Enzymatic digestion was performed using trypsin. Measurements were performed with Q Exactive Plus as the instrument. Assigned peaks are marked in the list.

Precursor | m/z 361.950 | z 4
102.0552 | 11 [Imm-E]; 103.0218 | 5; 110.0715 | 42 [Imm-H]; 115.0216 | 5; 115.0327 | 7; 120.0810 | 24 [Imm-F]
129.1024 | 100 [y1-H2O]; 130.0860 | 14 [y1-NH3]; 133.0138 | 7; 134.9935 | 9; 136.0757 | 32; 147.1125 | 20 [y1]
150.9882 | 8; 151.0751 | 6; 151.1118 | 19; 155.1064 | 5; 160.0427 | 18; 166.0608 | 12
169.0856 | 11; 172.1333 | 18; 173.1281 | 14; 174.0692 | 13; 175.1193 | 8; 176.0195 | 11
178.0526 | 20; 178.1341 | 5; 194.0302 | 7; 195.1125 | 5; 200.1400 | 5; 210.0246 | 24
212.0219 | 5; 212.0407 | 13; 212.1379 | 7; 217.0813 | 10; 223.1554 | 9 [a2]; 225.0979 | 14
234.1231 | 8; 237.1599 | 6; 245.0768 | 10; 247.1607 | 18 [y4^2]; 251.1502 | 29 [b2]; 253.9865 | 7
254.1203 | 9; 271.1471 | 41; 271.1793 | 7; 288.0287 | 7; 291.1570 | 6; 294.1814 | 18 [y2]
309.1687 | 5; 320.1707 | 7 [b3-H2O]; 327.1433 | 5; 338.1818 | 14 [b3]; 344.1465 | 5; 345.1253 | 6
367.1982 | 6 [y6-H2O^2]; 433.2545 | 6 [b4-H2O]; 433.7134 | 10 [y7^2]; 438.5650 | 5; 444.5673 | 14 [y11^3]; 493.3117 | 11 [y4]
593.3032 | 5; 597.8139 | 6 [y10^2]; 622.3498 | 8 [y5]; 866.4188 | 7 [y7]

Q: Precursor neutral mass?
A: Taking the proton mass 1.00728 off the m/z and then multiplying by 4 gives 1443.771 Da.

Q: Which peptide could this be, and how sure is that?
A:
#1 LHSIKDEEAKFK [0.99]